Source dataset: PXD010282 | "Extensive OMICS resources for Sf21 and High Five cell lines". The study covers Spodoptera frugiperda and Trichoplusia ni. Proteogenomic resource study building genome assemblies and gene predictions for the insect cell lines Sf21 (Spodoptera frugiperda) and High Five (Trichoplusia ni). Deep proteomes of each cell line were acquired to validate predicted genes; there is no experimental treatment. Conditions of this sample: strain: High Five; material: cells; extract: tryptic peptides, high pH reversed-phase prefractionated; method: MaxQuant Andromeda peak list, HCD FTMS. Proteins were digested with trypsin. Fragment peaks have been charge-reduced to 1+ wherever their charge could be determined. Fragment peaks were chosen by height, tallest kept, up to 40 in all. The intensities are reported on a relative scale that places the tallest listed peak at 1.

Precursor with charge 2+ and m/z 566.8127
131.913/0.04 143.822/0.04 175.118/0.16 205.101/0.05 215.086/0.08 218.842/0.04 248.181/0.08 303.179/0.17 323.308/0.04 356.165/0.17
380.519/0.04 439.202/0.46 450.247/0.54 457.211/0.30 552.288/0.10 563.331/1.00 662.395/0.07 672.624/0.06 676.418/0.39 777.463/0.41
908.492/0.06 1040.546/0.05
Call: (pyro)-QIMTLLFQR (confidence 0.99)
Elemental formula: C52H85N13O13S
Precursor mass error: -0.2 ppm
Matched intensity: 87%
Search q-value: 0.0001
Protein: Exportin-2 (LOC113494292, A0A7E5VJ98)
Position in protein: 770-778
Organism: Trichoplusia ni
Measured neutral mass: 1131.611 Da
Order not shown by the fragments: Q1-I2
Peaks accounted for: 175.118 [y1] | 303.179 [y2] | 450.247 [y3] | 563.331 [y4] | 676.418 [y5] | 777.463 [y6] | 908.492 [y7] | 356.165 [b3] | 457.211 [b4] | 439.202 [b4-H2O] | 552.288 [b5-H2O]